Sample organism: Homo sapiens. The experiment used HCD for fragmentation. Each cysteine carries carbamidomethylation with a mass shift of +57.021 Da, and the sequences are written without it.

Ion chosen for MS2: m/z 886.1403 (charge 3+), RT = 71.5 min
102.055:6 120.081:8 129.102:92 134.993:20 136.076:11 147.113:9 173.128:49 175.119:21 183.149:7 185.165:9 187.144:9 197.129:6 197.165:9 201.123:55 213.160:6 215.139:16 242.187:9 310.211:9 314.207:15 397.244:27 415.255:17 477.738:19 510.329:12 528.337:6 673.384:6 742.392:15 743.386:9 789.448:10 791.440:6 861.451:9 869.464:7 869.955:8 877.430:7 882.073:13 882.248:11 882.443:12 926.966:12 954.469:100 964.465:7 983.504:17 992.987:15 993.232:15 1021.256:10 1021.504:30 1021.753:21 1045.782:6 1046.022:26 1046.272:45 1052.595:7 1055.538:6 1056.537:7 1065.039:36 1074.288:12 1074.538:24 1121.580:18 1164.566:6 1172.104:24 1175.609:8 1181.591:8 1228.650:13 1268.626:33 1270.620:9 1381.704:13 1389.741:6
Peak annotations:
175.119: y1
742.392: y5
954.469: y7
477.738: y7^2+
1181.591: y9
1268.626: y10
1381.704: y11
926.966: y15^2+
983.504: y16^2+
1065.039: y17^2+
1121.580: y18^2+
1172.104: y19^2+
1228.650: y20^2+
201.123: b2
314.207: b3
415.255: b4
528.337: b5
1164.566: y9-NH3
397.244: b4-H2O
510.329: b5-H2O
173.128: a2
187.144: internal LT-CO
197.129: internal LT-H2O
215.139: internal LT
242.187: internal KI
102.055: immonium E
120.081: immonium F
136.076: immonium Y
Putative peptide: SLLTLYLDNNKISNIPDEYFKR
Estimated confidence: confident, 99%
Mods: none; Precursor error: +3.1 ppm; Cleavages seen: 12 of 21; Protein match: Lumican (LUM, P51884); Position in protein: 206-227; Neutral mass: 2655.399 Da